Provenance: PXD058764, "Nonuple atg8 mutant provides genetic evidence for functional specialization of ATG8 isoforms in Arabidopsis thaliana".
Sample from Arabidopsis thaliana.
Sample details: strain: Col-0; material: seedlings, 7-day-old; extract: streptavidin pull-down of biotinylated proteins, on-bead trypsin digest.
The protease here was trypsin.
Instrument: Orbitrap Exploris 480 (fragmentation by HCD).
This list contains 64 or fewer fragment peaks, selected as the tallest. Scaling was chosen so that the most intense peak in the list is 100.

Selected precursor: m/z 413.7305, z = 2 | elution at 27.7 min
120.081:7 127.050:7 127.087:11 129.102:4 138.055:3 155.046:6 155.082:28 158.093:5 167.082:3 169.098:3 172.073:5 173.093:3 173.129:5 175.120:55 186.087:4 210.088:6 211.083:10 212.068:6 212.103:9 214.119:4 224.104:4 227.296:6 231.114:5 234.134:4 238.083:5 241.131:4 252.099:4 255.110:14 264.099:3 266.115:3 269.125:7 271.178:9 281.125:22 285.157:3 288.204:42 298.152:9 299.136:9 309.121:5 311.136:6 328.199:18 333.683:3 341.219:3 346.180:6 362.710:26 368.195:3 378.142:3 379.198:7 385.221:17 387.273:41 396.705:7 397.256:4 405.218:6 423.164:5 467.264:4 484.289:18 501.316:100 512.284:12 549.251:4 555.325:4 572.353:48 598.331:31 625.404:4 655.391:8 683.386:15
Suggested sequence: GNT(-18.01)ANVIR, probability 90%
Modified residues: dehydration on T3; Theoretical neutral mass: 825.4457 Da; Intensity explained: 64%; Cleavages seen: 7 of 7; Neutral mass: 825.446 Da
What each peak is:
120.081 7 ?
127.050 7 ?
127.087 11 internal T(-18.01)A-CO
129.102 4 ?
138.055 3 ?
155.046 6 b2-NH3+
155.082 28 internal T(-18.01)A
158.093 5 y1-NH3+
167.082 3 ?
169.098 3 ?
172.073 5 b2+
173.093 3 ?
173.129 5 ?
175.120 55 y1+
186.087 4 internal AN
210.088 6 ?
211.083 10 ?
212.068 6 ?
212.103 9 ?
214.119 4 internal NV
224.104 4 ?
227.296 6 ?
231.114 5 ?
234.134 4 ?
238.083 5 b3-NH3+
241.131 4 ?
252.099 4 ?
255.110 14 b3+
264.099 3 ?
266.115 3 ?
269.125 7 internal NT(-18.01)A
271.178 9 y2-NH3+
281.125 22 ?
285.157 3 internal ANV
288.204 42 y2+
298.152 9 ?
299.136 9 ?
309.121 5 b4-NH3+
311.136 6 ?
328.199 18 y6++
333.683 3 ?
341.219 3 ?
346.180 6 ?
362.710 26 ?
368.195 3 internal T(-18.01)ANV
378.142 3 ?
379.198 7 ?
385.221 17 y7++
387.273 41 y3+
396.705 7 ?
397.256 4 ?
405.218 6 p-NH3++
423.164 5 b5-NH3+
467.264 4 ?
484.289 18 y4-NH3+
501.316 100 y4+
512.284 12 ?
549.251 4 ?
555.325 4 y5-NH3+
572.353 48 y5+
598.331 31 ?
625.404 4 ?
655.391 8 y6+
683.386 15 ?